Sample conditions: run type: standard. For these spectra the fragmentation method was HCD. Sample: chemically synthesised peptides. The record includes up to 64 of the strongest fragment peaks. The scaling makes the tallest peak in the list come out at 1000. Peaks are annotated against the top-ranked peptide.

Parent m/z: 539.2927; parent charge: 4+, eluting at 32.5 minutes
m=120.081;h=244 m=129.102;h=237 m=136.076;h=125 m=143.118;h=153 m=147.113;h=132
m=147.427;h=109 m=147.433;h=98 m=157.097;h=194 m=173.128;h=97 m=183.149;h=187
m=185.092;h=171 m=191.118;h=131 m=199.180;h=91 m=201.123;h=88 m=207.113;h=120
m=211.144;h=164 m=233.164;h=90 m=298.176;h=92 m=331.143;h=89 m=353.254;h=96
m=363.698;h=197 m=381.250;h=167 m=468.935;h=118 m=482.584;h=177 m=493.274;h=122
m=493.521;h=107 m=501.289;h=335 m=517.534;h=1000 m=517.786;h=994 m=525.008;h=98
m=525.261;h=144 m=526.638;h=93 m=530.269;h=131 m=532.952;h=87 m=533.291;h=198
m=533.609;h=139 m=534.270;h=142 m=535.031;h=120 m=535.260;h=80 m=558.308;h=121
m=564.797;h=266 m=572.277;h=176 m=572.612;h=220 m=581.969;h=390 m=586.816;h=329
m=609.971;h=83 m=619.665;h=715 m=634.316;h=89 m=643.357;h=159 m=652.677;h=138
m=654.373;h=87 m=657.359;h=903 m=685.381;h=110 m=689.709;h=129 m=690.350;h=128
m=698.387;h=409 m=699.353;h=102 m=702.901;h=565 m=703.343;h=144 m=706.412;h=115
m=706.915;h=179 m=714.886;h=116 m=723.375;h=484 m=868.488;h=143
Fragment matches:
| m/z | ion |
|---|---|
| 363.698 | y6(2+) |
| 564.797 | y10(2+) |
| 685.381 | y12(2+) +IK |
| 581.969 | y15(3+) +C[+57.0215]DV |
| 619.665 | y16(3+) +L |
| 657.359 | y17(3+) +L |
| 493.274 | y17(4+) |
| 689.709 | y18(3+) +P |
| 517.534 | y18(4+) |
| 185.092 | b2 +SP |
| 298.176 | b3 +L |
| 714.886 | b13(2+) |
| 157.097 | a2 |
| 535.031 | prec-NH3(4+) |
| 493.521 | y17(4+) iso1 |
| 517.786 | y18(4+) iso1 |
Top hit: SPLLC[+57.0215]DVIKPAPHHDVTVR
Reliability: high, 90%
Modifications: carbamidomethylation on C5
Elemental formula: C95H156N28O27S
Calculated monoisotopic mass: 2153.1415 Da
Error: +0.1 ppm
Cleavages seen: 7 of 18